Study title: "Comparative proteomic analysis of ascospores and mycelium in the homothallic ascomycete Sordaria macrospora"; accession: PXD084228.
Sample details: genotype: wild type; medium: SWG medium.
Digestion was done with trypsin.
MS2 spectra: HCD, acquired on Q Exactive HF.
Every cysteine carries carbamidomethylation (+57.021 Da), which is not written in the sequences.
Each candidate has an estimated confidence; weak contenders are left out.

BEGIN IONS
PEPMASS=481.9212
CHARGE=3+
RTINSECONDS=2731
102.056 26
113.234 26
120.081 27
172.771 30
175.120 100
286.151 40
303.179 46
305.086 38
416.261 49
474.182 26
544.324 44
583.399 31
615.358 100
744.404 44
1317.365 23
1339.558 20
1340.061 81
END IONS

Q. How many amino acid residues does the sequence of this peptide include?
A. 13 residues long.

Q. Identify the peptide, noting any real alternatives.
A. SGDVDLLEAQIQR (confidence 99%)

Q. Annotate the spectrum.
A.
| m/z | ion |
|---|---|
| 102.056 | immonium E |
| 175.120 | y1 |
| 286.151 | y2-17 |
| 303.179 | y2 |
| 416.261 | y3 |
| 474.182 | b5 |
| 544.324 | y4 |
| 615.358 | y5 |
| 744.404 | y6 |